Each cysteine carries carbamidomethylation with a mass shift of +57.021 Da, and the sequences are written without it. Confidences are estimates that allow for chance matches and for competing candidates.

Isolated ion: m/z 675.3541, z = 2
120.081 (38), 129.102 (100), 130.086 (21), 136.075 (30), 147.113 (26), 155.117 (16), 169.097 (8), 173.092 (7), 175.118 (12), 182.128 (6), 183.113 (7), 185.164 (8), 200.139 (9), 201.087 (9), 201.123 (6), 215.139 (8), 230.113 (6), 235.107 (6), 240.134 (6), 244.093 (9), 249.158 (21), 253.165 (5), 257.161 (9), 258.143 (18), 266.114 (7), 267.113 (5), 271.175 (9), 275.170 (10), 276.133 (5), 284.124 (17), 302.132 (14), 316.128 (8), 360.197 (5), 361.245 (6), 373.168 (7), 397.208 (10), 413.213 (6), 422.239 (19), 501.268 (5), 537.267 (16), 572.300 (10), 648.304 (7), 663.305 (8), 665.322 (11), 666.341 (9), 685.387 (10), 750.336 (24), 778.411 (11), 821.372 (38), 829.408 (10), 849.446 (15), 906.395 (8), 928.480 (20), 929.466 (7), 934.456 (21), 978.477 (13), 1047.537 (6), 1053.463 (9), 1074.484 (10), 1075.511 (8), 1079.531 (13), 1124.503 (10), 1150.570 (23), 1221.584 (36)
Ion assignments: y1 (147.113) | y2 (275.170) | y3 (422.239) | y4 (537.267) | y5 (665.322) | y6 (778.411) | y7 (849.446) | y8 (978.477) | y9 (1079.531) | y10 (1150.570) | b2 (200.139) | b3 (271.175) | b5 (501.268) | b6 (572.300) | b7 (685.387) | b9 (928.480) | y1-18 (129.102) | y1-17 (130.086) | y2-18 (257.161) | y2-17 (258.143) | y5-17 (648.304) | b2-18 (182.128) | b2-17 (183.113) | b3-18 (253.165) | precursor-18^2 (666.341) | ATE-18 internal (284.124) | ATE internal (302.132) | AATE internal (373.168) | imm F (120.081)
Match: KAATEALQDFQK
Certainty: high, 99%
Molecular formula: C59H96N16O20
Calculated monoisotopic mass: 1348.6987 Da
Explained intensity: 54%
Bond coverage: 10 of 11
Protein match: Dynein axonemal heavy chain 8 (Dnah8, Q91XQ0)
Residues: 1239-1250
Organism: Mus musculus
Precursor neutral mass: 1348.694 Da
Order not fixed by the main ion series: K1-A2

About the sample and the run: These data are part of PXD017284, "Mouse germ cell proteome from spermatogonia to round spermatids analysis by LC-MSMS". The origin of the sample is Mus musculus. Sample conditions: material: male germ cells; time: round spermatids; fraction: fraction 1. Digest: trypsin. The instrument in this experiment was Q Exactive HF; ions were fragmented by HCD.